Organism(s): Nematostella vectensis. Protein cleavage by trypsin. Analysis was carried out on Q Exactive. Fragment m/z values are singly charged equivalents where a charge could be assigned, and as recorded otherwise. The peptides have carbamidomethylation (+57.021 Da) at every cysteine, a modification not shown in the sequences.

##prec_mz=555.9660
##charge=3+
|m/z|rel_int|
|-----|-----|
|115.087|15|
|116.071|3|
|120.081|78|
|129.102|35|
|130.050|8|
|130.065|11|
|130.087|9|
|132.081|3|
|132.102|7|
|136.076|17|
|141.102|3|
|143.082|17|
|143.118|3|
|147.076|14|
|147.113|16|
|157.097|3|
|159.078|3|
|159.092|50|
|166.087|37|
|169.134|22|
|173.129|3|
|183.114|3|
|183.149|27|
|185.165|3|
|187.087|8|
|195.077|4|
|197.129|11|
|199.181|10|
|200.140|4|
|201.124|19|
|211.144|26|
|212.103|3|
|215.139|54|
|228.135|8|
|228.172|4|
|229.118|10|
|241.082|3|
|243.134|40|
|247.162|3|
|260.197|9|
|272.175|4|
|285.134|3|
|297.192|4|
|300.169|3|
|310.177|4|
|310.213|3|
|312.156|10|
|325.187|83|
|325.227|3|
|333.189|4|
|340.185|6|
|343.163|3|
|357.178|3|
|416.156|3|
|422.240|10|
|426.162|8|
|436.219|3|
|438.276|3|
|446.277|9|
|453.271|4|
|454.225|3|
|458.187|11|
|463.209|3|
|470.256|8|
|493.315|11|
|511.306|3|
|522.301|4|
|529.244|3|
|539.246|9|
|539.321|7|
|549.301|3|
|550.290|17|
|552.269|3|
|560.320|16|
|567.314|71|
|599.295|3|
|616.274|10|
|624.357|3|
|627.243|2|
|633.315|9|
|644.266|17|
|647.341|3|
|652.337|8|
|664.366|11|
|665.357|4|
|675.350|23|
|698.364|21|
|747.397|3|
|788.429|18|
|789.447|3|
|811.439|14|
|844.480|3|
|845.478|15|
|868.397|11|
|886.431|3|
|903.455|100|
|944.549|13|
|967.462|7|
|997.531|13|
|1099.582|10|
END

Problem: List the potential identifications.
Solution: LEPLNPVDLDNWIK (0.99)

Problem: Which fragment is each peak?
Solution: {"y1+": 147.11, "y2+": 260.20, "y3+": 446.28, "y4+": 560.32, "y5+": 675.35, "y6+": 788.43, "y7+": 903.46, "y9+": 1099.58, "y9++": 550.29, "b2+": 243.13, "b3+": 340.19, "b4+": 453.27, "b5+": 567.31, "b6+": 664.37, "y1-H2O+": 129.10, "y1-NH3+": 130.09, "y7-NH3+": 886.43, "b5-H2O+": 549.30, "b6-NH3+": 647.34, "a2+": 215.14, "a5+": 539.32, "internal PVD": 312.16, "internal PLN": 325.19, "internal LDN": 343.16, "internal DNW": 416.16, "internal PLNP": 422.24, "internal DLDN": 458.19, "internal LDNW": 529.24, "imm(W)": 159.09}

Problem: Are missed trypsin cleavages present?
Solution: Missed cleavages: none.